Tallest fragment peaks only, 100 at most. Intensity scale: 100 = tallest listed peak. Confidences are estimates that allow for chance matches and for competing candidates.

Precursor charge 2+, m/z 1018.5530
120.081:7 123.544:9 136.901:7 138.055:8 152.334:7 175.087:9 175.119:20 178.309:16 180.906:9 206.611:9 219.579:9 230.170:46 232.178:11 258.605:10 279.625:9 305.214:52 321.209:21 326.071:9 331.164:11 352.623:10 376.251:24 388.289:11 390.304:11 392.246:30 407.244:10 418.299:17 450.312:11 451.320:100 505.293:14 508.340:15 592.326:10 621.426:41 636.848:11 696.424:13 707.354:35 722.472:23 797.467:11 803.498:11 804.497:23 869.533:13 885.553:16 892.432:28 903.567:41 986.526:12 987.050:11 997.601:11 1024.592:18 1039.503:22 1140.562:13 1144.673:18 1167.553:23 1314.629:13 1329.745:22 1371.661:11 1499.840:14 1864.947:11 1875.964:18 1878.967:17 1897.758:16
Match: (tmtpro)-AESDGQFQFTGIK(tmtpro) - 0.99
Mods: a TMTpro tag on the N-terminus and a TMTpro tag on K13; Formula: C79[13C]14H144N18[15N]4O28; Calculated monoisotopic mass: 2035.0872 Da; Intensity explained: 43%; Bonds covered: 10 of 12; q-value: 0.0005; Protein: ATP synthase F(0) complex subunit k, mitochondrial (Atp5mk, Q78IK2); Protein positions: 4-16; Organism: Mus musculus; Peptide ends: one end was not made by the enzyme; Stretches of unproven order: G5-Q6, G11-I12
Explained peaks:
451.320 y1
305.214 whole tag
621.426 y3
707.354 b4
892.432 b6
376.251 b1
1167.553 b8
722.472 y4
1039.503 b7
1329.745 y9
1144.673 y7
505.293 b2
1314.629 b9
869.533 y5
997.601 y6
592.326 b3
120.081 Imm-F

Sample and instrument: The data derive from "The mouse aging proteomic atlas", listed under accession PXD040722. The material is from Mus musculus. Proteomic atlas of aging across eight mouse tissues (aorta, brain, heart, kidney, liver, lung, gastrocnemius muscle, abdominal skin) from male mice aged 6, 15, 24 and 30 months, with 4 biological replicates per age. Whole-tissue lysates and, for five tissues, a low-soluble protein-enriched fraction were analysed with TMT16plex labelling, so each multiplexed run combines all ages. The sample: strain: C57BL/6J; genotype: wild type; mixed in run: ages 6, 15, 24 and 30 months. Digest: trypsin. Which instrument? Orbitrap Fusion Lumos.